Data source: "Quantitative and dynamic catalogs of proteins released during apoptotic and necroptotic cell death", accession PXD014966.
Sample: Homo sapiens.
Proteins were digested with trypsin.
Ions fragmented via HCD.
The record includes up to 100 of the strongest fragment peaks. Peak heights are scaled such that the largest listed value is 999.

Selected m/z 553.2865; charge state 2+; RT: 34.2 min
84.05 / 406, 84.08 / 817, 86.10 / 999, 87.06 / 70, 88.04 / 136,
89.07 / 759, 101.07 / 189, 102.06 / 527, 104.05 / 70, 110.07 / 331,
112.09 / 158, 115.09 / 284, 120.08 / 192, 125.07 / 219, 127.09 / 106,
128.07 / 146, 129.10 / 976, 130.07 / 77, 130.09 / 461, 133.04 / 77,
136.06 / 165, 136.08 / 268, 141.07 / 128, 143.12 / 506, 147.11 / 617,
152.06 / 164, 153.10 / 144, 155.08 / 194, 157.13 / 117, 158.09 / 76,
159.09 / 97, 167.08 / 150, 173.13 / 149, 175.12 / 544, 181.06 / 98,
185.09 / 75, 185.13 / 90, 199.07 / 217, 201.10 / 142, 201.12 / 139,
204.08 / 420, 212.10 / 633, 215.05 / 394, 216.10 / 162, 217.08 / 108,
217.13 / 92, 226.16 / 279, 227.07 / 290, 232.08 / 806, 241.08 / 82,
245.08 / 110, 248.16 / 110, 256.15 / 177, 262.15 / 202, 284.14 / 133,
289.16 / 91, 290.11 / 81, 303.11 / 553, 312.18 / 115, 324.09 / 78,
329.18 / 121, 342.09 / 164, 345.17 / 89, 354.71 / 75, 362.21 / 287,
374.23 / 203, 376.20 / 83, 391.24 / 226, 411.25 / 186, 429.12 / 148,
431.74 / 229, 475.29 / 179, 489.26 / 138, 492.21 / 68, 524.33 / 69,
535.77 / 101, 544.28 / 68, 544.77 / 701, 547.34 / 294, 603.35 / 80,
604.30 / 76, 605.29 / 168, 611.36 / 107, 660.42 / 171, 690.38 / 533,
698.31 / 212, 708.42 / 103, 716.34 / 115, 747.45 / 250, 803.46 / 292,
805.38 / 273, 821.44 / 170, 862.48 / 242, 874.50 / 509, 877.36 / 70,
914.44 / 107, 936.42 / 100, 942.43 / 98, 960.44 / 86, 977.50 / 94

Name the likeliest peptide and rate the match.
1. AC[Carbamidomethyl]ALSQINTK 0.99

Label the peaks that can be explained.
84.05 is imm. Q-NH3, 84.08 is imm. K-NH3, 86.10 is imm. L/I, 87.06 is imm. N, 101.07 is imm. Q, 129.10 is y1-H2O, 130.09 is y1-NH3, 133.04 is imm. C(cam), 147.11 is y1, 204.08 is a2, 232.08 is b2, 248.16 is y2, 303.11 is b3, 329.18 is internal-LSQ, 362.21 is y3, 475.29 is y4, 544.28 is precursor-H2O++, 544.77 is precursor-NH3++, 603.35 is y5, 690.38 is y6, 803.46 is y7, 874.50 is y8, 942.43 is b9-NH3

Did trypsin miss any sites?
No.

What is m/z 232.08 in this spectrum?
The identity of the m/z 232.08 peak is b2: the first 2 residues (AC), charge 1+.

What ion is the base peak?
The ion imm. L/I gives the peak at m/z 86.10; it corresponds to the immonium ion of leucine or isoleucine.